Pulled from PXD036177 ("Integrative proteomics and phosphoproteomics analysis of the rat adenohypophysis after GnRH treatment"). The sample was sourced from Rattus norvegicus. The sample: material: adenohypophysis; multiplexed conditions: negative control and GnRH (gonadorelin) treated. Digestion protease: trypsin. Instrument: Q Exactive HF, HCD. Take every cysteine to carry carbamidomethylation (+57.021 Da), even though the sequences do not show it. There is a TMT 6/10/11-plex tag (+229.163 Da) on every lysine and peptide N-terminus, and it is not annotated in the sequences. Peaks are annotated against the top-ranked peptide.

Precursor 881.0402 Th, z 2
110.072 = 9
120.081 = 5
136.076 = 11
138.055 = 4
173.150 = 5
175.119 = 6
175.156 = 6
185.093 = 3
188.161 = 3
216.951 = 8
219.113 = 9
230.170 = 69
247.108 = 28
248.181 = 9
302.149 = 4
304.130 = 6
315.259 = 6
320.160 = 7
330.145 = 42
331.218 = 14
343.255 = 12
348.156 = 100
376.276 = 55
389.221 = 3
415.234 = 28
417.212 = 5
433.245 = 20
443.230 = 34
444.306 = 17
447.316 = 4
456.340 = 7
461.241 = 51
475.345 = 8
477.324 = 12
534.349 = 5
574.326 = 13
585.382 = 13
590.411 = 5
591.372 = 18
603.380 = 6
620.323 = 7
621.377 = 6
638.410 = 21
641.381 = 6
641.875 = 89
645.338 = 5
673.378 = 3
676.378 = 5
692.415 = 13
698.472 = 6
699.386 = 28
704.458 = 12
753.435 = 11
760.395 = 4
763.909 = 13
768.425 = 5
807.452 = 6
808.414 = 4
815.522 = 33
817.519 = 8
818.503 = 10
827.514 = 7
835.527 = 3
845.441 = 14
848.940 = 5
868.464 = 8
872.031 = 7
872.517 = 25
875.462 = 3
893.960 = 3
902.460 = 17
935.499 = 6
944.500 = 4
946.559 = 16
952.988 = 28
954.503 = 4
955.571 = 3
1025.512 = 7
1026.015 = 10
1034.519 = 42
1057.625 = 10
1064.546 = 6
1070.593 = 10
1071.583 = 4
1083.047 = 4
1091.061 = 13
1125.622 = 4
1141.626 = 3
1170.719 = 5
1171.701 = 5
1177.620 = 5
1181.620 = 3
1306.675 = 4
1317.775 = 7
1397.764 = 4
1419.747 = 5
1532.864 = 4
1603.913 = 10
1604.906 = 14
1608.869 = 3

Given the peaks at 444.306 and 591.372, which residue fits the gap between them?
That is a gap of 147.066, so it matches phenylalanine (F) (residue mass 147.068).

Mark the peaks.
intact tag 230.170
y1 376.276
y5 815.522
prec-NH3^2+ 872.517
b3 591.372
b2 444.306
b6 946.559
b1 331.218
y2 477.324
b4 704.458
b5 818.503
y7 1057.625
y9 1317.775
prec-H2O^2+ 872.031
y3 590.411
Imm-F 120.081
y8 1170.719

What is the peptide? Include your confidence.
* TIFINQPQLTK - 99%